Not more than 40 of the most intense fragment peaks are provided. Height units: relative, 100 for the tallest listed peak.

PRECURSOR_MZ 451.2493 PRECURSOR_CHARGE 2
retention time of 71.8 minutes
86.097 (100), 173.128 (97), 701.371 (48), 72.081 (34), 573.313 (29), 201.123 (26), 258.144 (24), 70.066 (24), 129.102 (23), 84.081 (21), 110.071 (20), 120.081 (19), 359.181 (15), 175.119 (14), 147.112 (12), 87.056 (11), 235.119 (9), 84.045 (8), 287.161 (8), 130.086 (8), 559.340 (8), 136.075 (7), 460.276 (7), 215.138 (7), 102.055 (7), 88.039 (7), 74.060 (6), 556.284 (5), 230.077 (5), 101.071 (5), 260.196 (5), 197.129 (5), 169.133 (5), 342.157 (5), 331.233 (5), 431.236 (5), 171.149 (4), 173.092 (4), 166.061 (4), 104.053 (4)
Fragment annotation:
immonium P: 70.066
immonium V: 72.081
immonium L/I: 86.097
internal PV-CO: 169.133
a2: 173.128
y1: 175.119
internal PV: 197.129
b2: 201.123
b3: 258.144
y4²⁺: 287.161
y2-H2O: 359.181
y4-NH3: 556.284
y4: 573.313
y6: 701.371
Candidate: SLGAPVW[Oxidation]R 0.35; alternatively anything else 0.65

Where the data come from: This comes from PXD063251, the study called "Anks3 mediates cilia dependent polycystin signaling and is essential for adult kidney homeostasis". The sample analysed here came from Mus musculus. The sample: strain: Pkd1 flox/flox; Pax8rtTA; TetOCre; material: primary kidney cell culture; extract: anti-Anks3 immunoprecipitate, 75 kDa gel band. Protein digestion was performed with trypsin. Run on Q Exactive Plus.